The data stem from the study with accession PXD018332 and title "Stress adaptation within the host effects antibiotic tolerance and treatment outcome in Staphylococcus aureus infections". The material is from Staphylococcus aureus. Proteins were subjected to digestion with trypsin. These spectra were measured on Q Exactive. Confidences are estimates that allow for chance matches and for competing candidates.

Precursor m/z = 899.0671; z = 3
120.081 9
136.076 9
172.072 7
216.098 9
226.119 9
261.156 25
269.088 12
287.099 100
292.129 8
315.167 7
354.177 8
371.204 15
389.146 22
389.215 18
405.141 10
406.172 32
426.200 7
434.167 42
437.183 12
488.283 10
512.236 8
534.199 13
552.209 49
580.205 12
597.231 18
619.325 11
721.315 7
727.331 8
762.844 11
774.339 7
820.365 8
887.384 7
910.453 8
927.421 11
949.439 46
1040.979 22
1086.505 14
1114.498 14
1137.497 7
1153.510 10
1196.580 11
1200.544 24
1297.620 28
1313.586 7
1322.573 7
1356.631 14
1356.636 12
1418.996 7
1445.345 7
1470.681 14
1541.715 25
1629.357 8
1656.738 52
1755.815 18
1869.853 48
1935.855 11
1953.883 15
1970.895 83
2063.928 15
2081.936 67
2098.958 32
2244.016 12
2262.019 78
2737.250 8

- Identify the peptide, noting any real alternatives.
  DGNFYQTNVDANGVNHGGSEMVQNK, probability 99%

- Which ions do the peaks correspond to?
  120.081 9 Imm-F
136.076 9 Imm-Y
172.072 7 internal GN
216.098 9 internal TN
226.119 9 unassigned
261.156 25 y2
269.088 12 b3-H2O
287.099 100 b3
292.129 8 internal YQ
315.167 7 internal TNV
354.177 8 unassigned
371.204 15 y3-H2O
389.146 22 unassigned
389.215 18 y3
405.141 10 unassigned
406.172 32 a4
426.200 7 unassigned
434.167 42 b4
437.183 12 unassigned
488.283 10 y4
512.236 8 unassigned
534.199 13 unassigned
552.209 49 unassigned
580.205 12 b5-NH3
597.231 18 b5
619.325 11 y5
721.315 7 unassigned
727.331 8 y14-NH3 2+
762.844 11 y15-NH3 2+
774.339 7 unassigned
820.365 8 y16-NH3 2+
887.384 7 unassigned
910.453 8 unassigned
927.421 11 unassigned
949.439 46 y9
1040.979 22 y20-H2O 2+
1086.505 14 y10
1114.498 14 unassigned
1137.497 7 unassigned
1153.510 10 unassigned
1196.580 11 unassigned
1200.544 24 y11
1297.620 28 unassigned
1313.586 7 unassigned
1322.573 7 unassigned
1356.631 14 y13
1356.636 12 unassigned
1418.996 7 unassigned
1445.345 7 unassigned
1470.681 14 y14
1541.715 25 y15
1629.357 8 unassigned
1656.738 52 y16
1755.815 18 y17
1869.853 48 y18
1935.855 11 unassigned
1953.883 15 y19-NH3
1970.895 83 y19
2063.928 15 unassigned
2081.936 67 y20-NH3
2098.958 32 y20
2244.016 12 y21-H2O
2262.019 78 y21
2737.250 8 unassigned